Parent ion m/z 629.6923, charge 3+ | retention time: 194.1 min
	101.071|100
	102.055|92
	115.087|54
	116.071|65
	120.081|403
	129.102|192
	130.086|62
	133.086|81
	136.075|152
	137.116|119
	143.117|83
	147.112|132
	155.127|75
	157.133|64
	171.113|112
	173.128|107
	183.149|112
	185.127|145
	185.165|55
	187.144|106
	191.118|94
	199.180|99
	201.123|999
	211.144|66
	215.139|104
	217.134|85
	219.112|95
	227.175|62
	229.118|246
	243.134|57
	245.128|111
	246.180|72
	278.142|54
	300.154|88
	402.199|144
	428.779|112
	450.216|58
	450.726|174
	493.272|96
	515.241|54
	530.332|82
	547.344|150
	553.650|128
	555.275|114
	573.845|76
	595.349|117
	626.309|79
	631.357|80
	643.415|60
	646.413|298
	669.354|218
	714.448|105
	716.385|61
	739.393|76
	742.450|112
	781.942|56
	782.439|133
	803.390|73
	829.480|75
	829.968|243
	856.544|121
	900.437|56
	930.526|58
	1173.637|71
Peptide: DLPFLKSDDPIVTSLVK, 90%
Precursor mass error: +7.9 ppm; Matched intensity: 43%
Matched peaks: 201.123 -> a2 | 120.081 -> immonium F | 646.413 -> y6 | 229.118 -> b2 | 829.968 -> y15²⁺ | 129.102 -> y1-H2O | 547.344 -> y5 | 147.112 -> y1 | 553.650 -> y15³⁺ | 856.544 -> y8 | 428.779 -> y8²⁺ | 215.139 -> y4-NH3²⁺ | 246.180 -> y2 | 1173.637 -> y11 | 130.086 -> y1-NH3

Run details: Sample: Homo sapiens. For digestion, trypsin was used. The peptide ions were fragmented by HCD.